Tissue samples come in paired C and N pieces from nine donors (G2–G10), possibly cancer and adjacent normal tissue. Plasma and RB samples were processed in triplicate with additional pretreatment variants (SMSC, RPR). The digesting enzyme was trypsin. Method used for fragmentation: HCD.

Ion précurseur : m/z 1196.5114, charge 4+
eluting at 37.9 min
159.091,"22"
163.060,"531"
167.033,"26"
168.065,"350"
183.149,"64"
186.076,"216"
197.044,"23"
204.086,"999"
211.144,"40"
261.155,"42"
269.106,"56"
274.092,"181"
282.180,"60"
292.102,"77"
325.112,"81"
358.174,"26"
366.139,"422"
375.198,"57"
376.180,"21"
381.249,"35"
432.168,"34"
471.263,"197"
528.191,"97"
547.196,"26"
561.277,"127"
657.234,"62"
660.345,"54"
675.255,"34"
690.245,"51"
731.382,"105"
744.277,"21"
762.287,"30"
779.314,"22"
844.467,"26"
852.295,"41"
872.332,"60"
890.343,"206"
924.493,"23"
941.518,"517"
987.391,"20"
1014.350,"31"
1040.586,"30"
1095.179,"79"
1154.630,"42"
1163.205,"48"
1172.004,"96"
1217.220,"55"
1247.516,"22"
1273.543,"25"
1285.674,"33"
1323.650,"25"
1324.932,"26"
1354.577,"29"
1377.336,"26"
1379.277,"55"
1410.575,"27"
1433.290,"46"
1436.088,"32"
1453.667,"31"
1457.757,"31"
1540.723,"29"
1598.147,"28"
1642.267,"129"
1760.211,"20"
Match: MHYDQSQPPYYNVTAMNVPIAVWNGGK with an N-glycan of about 1703 Da, composition not settled (90%)
Neutral mass: 4782.016 Da
Annotated peaks:
ion	m/z
HexNAc	204.09
y9	941.52
HexHexNAc	366.14
HexNAc-2H2O	168.07
HexNAc-H2O	186.08
b7	890.34
y9++	471.26
Y1++	1642.27
y5	561.28
y7	731.38
Hex2HexNAc	528.19
Y1+++	1095.18
int(PI-CO)	183.15
int(PIA)	282.18
b7-H2O	872.33
y4	375.20
b2	269.11
y6	660.35
y11	1154.63
y3	261.16
int(PI)	211.14
int(VPIA)	381.25
b3	432.17
b5	675.26
y12	1285.67
y14	1457.76
b6	762.29
y10	1040.59
Y0++	1540.72
b11	1410.58
b4	547.20
y8	844.47
Y5+++	1324.93
y4-NH3	358.17
y9-NH3	924.49
b10	1247.52
immonium W	159.09
b6-H2O	744.28
b8	987.39